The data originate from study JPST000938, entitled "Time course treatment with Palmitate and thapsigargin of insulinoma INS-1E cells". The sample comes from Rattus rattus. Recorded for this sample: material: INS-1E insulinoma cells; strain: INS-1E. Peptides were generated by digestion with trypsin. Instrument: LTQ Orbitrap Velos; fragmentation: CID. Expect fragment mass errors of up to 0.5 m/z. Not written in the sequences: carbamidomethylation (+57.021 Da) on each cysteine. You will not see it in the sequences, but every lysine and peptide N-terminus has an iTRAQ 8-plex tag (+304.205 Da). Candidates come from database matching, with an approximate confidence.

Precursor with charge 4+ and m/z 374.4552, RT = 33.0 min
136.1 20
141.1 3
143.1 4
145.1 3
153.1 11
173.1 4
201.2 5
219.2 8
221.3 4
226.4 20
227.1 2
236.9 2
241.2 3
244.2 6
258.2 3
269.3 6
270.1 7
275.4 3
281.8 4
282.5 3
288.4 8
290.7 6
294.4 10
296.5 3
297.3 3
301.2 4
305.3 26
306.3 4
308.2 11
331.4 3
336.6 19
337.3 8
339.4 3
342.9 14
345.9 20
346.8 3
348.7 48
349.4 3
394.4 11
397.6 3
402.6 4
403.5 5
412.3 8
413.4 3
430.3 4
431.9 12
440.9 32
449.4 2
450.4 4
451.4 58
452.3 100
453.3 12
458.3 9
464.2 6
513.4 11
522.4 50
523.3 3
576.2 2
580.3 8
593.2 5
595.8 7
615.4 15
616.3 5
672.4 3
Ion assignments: 136.1: imm. Y, 226.4: y1^2+, 394.4: b4^2+, 431.9: y5-18^2+, 440.9: y5^2+, 451.4: y1, 452.3: b1, 453.3: b1 iso1, 458.3: b5^2+, 513.4: y6-18^2+, 522.4: y6^2+, 580.3: y2, 615.4: b2, 616.3: b2 iso1, 672.4: b3
Sequence: FYGDQEK [0.98]
Error: -3.9 ppm | Share of listed intensity explained: 52% | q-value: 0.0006 | Source protein: Calreticulin (Calr, P18418) | Residues: 56-62 | Observed mass: 1493.792 Da | Residues the ladder does not order: none